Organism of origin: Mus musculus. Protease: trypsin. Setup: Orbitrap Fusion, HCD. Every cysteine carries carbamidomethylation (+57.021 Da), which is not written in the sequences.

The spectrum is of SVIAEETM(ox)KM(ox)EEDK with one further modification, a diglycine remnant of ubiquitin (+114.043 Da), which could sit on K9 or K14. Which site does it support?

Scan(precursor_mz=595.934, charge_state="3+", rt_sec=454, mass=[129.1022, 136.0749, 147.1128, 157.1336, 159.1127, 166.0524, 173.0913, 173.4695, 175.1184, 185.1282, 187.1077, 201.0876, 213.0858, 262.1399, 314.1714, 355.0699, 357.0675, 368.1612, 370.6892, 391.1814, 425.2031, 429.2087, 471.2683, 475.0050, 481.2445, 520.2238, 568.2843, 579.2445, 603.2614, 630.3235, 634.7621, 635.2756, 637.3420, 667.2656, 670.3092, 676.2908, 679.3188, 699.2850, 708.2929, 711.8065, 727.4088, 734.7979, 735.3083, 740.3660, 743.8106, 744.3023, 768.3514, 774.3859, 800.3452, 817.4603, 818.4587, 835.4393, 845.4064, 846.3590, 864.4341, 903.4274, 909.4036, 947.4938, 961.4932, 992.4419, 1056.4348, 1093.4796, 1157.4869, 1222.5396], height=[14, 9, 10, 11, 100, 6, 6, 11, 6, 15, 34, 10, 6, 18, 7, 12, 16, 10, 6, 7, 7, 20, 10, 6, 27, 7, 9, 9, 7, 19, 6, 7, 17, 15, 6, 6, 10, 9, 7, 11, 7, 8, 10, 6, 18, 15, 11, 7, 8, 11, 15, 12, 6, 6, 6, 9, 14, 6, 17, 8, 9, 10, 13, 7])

SVIAEETM(ox)K(gg)M(ox)EEDK, modified at K9. Compatible with y1 at 147.1128, y2 at 262.1399 and y5 at 667.2656: K9. Not compatible: K14.

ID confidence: 0.99
Interpreted peaks: y1-H2O = 129.1022, y1 = 147.1128, a2 = 159.1127, b2 = 187.1077, y2 = 262.1399, int(IAE) = 314.1714, y3 = 391.1814, y4 = 520.2238, y8++ = 579.2445, y5-CH4SO = 603.2614, y9-H2O++ = 634.7621, y5 = 667.2656, y10-CH4SO++ = 676.2908, y10-H2O++ = 699.2850, y10++ = 708.2929, y11-CH4SO++ = 711.8065, y11-H2O++ = 734.7979, y11++ = 743.8106, y12-CH4SO++ = 768.3514, y12++ = 800.3452, y6-CH4SO = 845.4064, y6 = 909.4036, y7-CH4SO = 992.4419, y7 = 1056.4348, y8-CH4SO = 1093.4796, y8 = 1157.4869